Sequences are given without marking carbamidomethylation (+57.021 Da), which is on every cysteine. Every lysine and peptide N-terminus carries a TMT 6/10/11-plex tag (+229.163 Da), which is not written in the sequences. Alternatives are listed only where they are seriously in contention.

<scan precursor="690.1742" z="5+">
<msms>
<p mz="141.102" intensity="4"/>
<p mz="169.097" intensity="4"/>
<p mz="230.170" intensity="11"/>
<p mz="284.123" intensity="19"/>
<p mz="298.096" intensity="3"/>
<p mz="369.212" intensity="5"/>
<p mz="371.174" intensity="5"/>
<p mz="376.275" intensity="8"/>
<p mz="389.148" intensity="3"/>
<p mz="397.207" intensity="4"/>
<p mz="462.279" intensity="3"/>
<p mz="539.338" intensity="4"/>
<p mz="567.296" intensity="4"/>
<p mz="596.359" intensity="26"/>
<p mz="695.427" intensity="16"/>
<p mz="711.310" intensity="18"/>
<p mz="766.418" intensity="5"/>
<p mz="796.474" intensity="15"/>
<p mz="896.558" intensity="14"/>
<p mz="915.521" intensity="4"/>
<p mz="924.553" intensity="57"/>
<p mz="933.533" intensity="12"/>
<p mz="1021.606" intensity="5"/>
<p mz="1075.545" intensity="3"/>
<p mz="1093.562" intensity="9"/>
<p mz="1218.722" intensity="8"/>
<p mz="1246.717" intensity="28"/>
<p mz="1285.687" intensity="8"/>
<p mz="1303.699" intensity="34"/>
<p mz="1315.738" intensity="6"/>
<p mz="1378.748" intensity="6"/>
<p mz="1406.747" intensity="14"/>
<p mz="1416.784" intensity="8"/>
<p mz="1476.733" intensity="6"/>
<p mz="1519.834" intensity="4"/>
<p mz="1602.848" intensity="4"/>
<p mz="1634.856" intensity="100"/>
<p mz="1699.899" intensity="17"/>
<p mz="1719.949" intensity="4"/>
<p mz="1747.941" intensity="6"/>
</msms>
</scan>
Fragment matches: y1 = 376.275, y2 = 539.338, y3 = 596.359, y4 = 695.427, y5 = 796.474, y6 = 933.533, y7 = 1093.562, y9 = 1303.699, y10 = 1416.784, y12 = 1602.848, y13 = 1699.899, b3 = 567.296, b4 = 924.553, b5 = 1021.606, b7 = 1246.717, b8 = 1406.747, b9 = 1519.834, b10 = 1634.856, b11 = 1747.941, y6-H2O = 915.521, y7-H2O = 1075.545, y9-H2O = 1285.687, a4 = 896.558, a7 = 1218.722, a8 = 1378.748, a11 = 1719.949, int PA-CO = 141.102, int PA = 169.097, int PAD = 284.123, int CH = 298.096, int PLC = 371.174, int CLD = 389.148, int DIPA = 397.207, int PPQCLD = 711.310, tag ion = 230.170
Best hit: SYSKPPQCLDIPADLPLCHTVGYK (99%)
Precursor error: -0.0 ppm; Matched intensity: 95%; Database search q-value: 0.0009; Protein's organism: Homo sapiens; Observed mass: 3445.835 Da

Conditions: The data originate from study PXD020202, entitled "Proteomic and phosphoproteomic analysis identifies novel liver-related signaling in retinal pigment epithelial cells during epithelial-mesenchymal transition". Organism(s): Homo sapiens. Experimental condition: strain: hiPSC-derived retinal pigment epithelium (from IMR-90 fibroblast iPSCs); material: cells. The proteins were cleaved with trypsin. Instrument: Q Exactive. Where isotope peaks gave a fragment's charge, it was converted to its singly charged m/z.